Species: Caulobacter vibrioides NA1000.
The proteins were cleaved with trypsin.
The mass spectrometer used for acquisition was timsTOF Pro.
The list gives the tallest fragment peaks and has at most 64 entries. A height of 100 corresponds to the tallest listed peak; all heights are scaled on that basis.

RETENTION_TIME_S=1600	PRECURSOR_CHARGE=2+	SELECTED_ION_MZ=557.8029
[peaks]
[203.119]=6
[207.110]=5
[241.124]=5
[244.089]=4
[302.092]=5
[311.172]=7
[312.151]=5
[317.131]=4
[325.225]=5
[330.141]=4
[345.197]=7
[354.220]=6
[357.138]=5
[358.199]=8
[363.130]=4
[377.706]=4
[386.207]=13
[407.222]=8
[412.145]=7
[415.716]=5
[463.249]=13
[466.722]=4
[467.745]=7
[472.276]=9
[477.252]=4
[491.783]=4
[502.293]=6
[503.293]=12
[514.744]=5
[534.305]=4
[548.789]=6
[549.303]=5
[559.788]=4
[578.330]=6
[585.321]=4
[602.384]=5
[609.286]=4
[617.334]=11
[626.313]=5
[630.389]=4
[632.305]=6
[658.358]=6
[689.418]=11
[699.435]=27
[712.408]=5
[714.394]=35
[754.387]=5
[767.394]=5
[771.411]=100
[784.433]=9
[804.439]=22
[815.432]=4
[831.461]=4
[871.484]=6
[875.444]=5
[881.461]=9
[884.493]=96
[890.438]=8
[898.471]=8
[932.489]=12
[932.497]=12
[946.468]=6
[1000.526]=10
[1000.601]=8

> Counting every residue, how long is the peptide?
Length: 10 residues.

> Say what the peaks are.
503.293 y_4; 617.334 y_5 +N; 714.394 y_6 +P; 771.411 y_7 +G; 386.207 y_7++; 884.493 y_8 +I; 754.387 y_7-NH3; 203.119 a_2

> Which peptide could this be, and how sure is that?
MVIGPNQISR
How sure: high